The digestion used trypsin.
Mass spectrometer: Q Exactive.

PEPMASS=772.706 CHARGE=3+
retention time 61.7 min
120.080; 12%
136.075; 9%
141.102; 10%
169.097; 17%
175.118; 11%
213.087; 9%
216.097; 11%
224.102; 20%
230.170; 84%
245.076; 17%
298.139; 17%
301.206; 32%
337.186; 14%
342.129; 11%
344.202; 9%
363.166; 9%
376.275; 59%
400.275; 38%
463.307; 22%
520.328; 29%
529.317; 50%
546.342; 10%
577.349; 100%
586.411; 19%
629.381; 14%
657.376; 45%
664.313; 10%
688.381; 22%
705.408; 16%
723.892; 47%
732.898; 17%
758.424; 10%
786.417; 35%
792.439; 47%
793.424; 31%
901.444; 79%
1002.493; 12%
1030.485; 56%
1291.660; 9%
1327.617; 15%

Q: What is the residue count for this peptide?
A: The peptide has 17 residues.

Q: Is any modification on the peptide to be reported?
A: Yes. Modification list: a TMT 6/10/11-plex tag on the N-terminus, phosphorylation on S9 and a TMT 6/10/11-plex tag on K17.

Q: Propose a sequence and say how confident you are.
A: (+229.16)-AVEQEDELS(+79.97)DVSQGGSK(+229.16)
ID confidence: very strong, 99%

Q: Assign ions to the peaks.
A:
  216.097 SQ internal
  230.170 tag ion
  245.076 ED internal
  301.206 b1
  344.202 y5-H2O^2+
  376.275 y1
  400.275 b2
  463.307 y2
  520.328 y3
  529.317 b3
  577.349 y4
  629.381 a4
  657.376 b4
  688.381 y5-NH3
  705.408 y5
  758.424 a5
  786.417 b5
  792.439 y6
  901.444 b6
  1002.493 a7
  1030.485 b7
  1327.617 b10-H3PO4